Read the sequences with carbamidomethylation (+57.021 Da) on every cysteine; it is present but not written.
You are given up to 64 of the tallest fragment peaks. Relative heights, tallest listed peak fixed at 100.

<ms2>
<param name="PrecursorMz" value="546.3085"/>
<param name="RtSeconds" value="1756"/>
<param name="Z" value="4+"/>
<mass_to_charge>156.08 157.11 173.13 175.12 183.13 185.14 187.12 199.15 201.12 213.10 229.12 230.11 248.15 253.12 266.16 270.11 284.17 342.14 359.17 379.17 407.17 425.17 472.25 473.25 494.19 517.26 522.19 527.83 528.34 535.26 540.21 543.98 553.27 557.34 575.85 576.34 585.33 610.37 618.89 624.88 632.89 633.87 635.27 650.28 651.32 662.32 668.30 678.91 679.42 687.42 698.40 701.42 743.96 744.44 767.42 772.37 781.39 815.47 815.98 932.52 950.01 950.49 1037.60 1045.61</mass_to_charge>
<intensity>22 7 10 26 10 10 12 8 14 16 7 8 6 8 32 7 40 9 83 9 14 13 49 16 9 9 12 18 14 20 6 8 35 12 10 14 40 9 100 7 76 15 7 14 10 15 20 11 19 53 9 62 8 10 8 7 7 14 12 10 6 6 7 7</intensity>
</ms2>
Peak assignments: 359.17 [b3] | 632.89 [b11^2] | 701.42 [b12^2] | 472.25 [b4] | 284.17 [y2] | 585.33 [b5] | 553.27 [y5] | 266.16 [y2-18] | 668.30 [y6] | 535.26 [y5-18] | 527.83 [b9^2] | 201.12 [internal LS] | 407.17 [internal GPDH] | 576.34 [b10^2] | 815.47 [b14^2] | 650.28 [y6-18] | 557.34 [a5] | 173.13 [internal LS-28] | 342.14 [b3-17] | 543.98 [b14^3] | 270.11 [internal DGP] | 781.39 [y7] | 229.12 [internal DI] | 1037.60 [b9-17] | 950.01 [b17^2]
Assignment: RSDILLSLRPLHIDGPDHK
Posterior probability: 99%
Alternatives: none in contention
Calculated mass: 2181.2018 Da; Explained intensity: 53%; Backbone bonds with an ion: 10 of 18; Protein match: Beta-crystallin B3 (Crybb3, Q9JJU9); Location: 97-115; Organism: Mus musculus; Precursor neutral mass: 2181.205 Da

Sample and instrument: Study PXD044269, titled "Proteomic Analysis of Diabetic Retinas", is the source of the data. Species of origin: Mus musculus. The protein sample was treated with trypsin for digestion. Spectra from LTQ Orbitrap Velos.